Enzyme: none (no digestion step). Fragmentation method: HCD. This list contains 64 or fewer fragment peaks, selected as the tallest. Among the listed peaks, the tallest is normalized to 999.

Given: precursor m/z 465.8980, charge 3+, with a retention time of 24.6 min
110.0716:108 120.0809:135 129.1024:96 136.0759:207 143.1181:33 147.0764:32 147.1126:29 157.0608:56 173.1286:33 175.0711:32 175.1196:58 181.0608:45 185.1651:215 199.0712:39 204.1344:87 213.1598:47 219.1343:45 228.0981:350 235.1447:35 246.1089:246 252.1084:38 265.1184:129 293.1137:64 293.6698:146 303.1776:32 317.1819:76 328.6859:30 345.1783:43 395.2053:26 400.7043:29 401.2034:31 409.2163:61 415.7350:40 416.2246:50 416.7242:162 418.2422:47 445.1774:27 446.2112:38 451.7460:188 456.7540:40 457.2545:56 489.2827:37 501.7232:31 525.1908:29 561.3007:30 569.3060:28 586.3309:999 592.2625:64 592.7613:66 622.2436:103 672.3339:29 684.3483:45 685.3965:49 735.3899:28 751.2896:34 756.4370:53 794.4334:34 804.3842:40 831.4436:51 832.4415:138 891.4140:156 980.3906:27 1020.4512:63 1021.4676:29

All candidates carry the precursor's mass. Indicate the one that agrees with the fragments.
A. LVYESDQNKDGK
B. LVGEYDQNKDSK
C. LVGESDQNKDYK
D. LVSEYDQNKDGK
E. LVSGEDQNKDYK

A = LVYESDQNKDGK. Compare the matched b and y ions: 10 for A, 3 for B, 3 for C, 7 for D and 3 for E.

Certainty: 99%
Annotation: y1-H2O 129.1024, Y immonium 136.0759, y1 147.1126, a2 185.1651, y2 204.1344, b2 213.1598, y6++ 345.1783, y8++ 446.2112, y9-H2O++ 501.7232, y5 561.3007, y10++ 592.2625, y10++ M+1 592.7613, y6-NH3 672.3339, y7 804.3842, y8 891.4140, y9 1020.4512